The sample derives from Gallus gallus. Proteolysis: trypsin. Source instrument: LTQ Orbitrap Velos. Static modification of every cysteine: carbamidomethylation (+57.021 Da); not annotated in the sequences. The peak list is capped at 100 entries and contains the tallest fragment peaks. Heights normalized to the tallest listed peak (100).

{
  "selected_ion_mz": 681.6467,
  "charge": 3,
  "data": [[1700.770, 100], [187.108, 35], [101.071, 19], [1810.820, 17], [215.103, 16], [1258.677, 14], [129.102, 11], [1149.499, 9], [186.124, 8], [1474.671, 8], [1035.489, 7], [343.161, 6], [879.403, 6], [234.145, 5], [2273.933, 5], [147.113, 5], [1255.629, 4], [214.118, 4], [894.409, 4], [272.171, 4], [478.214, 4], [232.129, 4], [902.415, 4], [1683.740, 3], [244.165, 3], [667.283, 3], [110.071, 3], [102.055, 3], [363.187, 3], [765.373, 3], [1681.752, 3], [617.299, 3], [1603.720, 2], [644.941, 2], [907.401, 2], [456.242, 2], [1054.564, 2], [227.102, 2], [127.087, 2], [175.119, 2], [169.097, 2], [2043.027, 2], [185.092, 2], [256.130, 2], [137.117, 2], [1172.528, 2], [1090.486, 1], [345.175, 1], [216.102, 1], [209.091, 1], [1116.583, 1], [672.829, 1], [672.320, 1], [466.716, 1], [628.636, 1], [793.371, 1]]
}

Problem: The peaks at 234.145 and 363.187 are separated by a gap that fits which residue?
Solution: They sit 129.042 apart, and that matches glutamate (E) (residue mass 129.043).

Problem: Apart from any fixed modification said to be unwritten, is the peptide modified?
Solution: No, there is none to report.

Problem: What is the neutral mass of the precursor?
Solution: 2041.918 Da [(m/z − 1.00728) × 3].

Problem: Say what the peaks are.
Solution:
Q immonium	101.071
E immonium	102.055
H immonium	110.071
y1-18	129.102
y1	147.113
a2	187.108
int(PE-18)	209.091
b2	215.103
int(PE)	227.102
y2	234.145
b3	343.161
y3-18	345.175
y3	363.187
y4	478.214
y8	879.403
y10	1035.489
y14	1474.671
y15	1603.720
y16-17	1683.740
y16	1700.770
y17-18	1810.820

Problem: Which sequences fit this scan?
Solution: DVQPESQSHGVSSQVDESK [0.99]

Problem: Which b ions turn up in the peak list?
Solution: b2 and b3.